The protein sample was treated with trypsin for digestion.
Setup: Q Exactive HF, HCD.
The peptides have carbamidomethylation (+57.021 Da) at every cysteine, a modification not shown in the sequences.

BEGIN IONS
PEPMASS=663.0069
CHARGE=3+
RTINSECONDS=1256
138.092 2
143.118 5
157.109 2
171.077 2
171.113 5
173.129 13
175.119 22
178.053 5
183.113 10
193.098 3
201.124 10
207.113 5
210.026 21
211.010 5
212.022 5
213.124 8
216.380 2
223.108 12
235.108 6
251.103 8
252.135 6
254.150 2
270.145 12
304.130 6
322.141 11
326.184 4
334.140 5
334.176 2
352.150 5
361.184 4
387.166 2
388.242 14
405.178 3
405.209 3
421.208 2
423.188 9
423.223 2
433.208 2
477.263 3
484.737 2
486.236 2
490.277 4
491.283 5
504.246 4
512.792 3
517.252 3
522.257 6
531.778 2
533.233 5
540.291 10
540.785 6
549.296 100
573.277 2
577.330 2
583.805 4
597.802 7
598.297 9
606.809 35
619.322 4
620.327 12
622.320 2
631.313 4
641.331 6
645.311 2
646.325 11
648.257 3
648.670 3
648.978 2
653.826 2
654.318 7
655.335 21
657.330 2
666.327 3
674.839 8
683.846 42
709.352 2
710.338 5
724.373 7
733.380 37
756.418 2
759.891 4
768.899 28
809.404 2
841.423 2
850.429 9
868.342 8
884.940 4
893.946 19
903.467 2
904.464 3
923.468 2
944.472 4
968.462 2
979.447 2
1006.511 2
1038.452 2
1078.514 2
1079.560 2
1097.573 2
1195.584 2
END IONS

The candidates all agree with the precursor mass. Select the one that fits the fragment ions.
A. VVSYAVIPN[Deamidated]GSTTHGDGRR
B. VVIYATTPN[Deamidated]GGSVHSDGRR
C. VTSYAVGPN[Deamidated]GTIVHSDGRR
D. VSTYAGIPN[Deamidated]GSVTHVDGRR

Candidate C.

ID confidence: 99%
Peak assignments:
| m/z | ion |
|---|---|
| 143.118 | int. AV-CO |
| 157.109 | y1-H2O |
| 171.113 | int. AV |
| 173.129 | a2 |
| 175.119 | y1 |
| 183.113 | b2-H2O |
| 201.124 | b2 |
| 207.113 | int. YA-CO |
| 223.108 | int. SY-CO |
| 235.108 | int. YA |
| 251.103 | int. SY |
| 254.150 | int. VGP |
| 270.145 | b3-H2O |
| 304.130 | int. SYA-H2O |
| 322.141 | int. SYA |
| 334.140 | int. TSY-H2O |
| 334.176 | int. YAV |
| 352.150 | int. TSY |
| 388.242 | y3 |
| 405.209 | y7-NH3(2+) |
| 421.208 | int. SYAV |
| 423.188 | int. TSYA |
| 433.208 | b4-H2O |
| 504.246 | b5-H2O |
| 522.257 | b5 |
| 540.291 | y10-H2O(2+) |
| 540.785 | y10-NH3(2+) |
| 549.296 | y10(2+) |
| 573.277 | y5-NH3 |
| 597.802 | y11-H2O(2+) |
| 598.297 | y11-NH3(2+) |
| 606.809 | y11(2+) |
| 646.325 | y12-H2O(2+) |
| 655.335 | y12(2+) |
| 657.330 | parent-NH3(3+) |
| 674.839 | y13-H2O(2+) |
| 683.846 | y13(2+) |
| 709.352 | y6-H2O |
| 710.338 | y6-NH3 |
| 724.373 | y14-H2O(2+) |
| 733.380 | y14(2+) |
| 759.891 | y15-H2O(2+) |
| 768.899 | y15(2+) |
| 809.404 | y7-NH3 |
| 841.423 | y16-H2O(2+) |
| 850.429 | y16(2+) |
| 884.940 | y17-H2O(2+) |
| 893.946 | y17(2+) |
| 944.472 | y18(2+) |
| 1195.584 | y11-NH3 |